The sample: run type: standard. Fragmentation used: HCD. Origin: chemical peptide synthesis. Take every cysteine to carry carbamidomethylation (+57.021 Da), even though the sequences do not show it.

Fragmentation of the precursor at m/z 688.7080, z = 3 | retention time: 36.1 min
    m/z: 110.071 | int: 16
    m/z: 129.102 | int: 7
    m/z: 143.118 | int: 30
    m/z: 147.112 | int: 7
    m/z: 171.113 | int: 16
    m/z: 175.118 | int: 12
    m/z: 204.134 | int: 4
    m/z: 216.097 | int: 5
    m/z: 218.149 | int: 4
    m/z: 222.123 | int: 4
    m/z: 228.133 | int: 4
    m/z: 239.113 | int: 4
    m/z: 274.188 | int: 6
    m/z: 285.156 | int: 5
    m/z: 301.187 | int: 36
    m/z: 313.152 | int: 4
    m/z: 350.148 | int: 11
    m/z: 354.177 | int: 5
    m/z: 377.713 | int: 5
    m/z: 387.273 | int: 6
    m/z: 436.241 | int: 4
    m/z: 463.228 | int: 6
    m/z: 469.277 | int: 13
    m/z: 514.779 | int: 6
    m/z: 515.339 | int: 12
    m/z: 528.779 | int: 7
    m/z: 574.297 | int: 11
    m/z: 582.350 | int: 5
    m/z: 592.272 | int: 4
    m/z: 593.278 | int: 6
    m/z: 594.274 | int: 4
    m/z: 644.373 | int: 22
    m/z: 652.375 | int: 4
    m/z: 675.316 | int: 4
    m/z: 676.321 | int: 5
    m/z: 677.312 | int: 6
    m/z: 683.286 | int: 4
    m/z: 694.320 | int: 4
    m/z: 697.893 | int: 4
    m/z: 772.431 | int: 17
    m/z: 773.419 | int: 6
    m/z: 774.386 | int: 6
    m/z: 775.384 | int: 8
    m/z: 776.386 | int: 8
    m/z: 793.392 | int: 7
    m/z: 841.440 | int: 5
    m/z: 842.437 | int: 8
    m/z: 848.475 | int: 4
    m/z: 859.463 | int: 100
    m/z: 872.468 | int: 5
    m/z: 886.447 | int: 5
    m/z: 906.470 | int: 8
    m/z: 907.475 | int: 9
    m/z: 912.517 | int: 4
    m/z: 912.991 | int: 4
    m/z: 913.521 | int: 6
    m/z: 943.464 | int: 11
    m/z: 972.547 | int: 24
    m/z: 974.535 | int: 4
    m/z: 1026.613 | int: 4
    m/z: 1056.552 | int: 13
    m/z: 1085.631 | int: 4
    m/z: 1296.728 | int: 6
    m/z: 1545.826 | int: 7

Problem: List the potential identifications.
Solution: GLGGPTSTPPNLISQEQLVR (99%)

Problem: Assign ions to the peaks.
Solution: 175.118 [y1] | 274.188 [y2] | 387.273 [y3] | 644.373 [y5] | 772.431 [y6] | 859.463 [y7] | 972.547 [y8] | 1085.631 [y9] | 1296.728 [y11] | 171.113 [b2] | 228.133 [b3] | 285.156 [b4] | 377.713 [y6-18^2] | 842.437 [y7-17] | 143.118 [a2] | 216.097 [int(SQ)] | 313.152 [int(GGPT)]

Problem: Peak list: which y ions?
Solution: y1, y2, y3, y5, y6, y7, y8, y9 and y11.

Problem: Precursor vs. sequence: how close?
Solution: The m/z should be 688.7076 in theory, so the error is +0.5 ppm.

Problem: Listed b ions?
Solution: b2, b3 and b4.